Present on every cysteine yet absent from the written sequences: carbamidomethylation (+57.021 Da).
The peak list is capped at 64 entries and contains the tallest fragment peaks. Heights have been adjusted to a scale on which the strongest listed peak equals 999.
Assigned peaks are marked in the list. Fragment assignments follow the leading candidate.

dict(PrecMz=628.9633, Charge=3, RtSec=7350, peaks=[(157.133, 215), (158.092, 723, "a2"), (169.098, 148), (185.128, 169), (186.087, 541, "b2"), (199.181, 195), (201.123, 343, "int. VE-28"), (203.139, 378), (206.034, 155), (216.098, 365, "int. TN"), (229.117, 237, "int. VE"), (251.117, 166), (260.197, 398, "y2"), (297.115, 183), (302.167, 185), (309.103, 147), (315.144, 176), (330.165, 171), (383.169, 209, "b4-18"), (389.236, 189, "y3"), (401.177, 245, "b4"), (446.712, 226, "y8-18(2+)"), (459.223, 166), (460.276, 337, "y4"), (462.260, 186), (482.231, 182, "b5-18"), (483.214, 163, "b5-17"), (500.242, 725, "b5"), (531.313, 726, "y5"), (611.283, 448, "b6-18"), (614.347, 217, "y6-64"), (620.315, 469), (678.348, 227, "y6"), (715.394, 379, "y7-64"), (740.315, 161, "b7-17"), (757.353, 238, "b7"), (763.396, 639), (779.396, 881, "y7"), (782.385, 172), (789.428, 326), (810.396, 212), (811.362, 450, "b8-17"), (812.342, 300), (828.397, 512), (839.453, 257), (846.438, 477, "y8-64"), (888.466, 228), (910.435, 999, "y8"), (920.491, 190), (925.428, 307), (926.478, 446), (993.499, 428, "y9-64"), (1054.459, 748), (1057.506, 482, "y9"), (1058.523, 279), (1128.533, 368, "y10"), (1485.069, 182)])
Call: NATNVEQAFMTM[+15.9949]AAEIK (confident)
Mods: oxidation on M12
Monoisotopic mass: 1883.8757 Da
Error: -4.1 ppm
Intensity explained: 59%

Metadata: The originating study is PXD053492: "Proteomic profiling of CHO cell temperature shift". In terms of species, the sample is from Cricetulus griseus. Experimental condition: strain: CHO-K1 (monoclonal antibody producing); material: cells; medium: SFM-II; treatment: temperature shift to 31 °C. The peptides result from digestion with trypsin. The instrument in this experiment was Orbitrap Eclipse; ions were fragmented by HCD.